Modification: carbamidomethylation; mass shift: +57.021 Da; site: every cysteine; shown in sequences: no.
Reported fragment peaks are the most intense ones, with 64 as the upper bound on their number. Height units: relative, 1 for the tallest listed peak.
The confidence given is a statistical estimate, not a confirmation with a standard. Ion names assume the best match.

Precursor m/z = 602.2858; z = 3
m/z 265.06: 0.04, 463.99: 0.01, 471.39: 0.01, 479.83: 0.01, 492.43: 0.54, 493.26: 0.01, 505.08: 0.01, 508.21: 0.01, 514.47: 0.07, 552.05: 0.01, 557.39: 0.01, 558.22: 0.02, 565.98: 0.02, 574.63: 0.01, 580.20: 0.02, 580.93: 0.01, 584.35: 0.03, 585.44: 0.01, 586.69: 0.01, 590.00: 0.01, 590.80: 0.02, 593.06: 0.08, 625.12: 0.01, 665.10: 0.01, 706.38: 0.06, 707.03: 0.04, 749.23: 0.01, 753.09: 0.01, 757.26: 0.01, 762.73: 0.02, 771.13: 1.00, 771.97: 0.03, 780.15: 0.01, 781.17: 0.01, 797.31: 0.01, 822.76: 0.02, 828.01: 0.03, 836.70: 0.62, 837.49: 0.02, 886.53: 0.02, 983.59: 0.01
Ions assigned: 265.06 is y2 +MD, 706.38 is b13(2+), 771.13 is b14(2+) +E, 514.47 is b14(3+), 836.70 is b15(2+) +M, 558.22 is b15(3+), 584.35 is a6
Suggested sequence: VLKSAIANAEHNYEMD
Match confidence: likely
Measured neutral mass: 1803.836 Da

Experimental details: This one is from Bacillus subtilis subsp. subtilis str. 168. Conditions of this sample: strain: 168 trp+; material: cells (intracellular proteins); extract: Arg-C digest; method: LTQ Orbitrap Elite, CID. Which fragmentation method? CID. Fragments were measured at unit resolution, so match them within 0.5 m/z.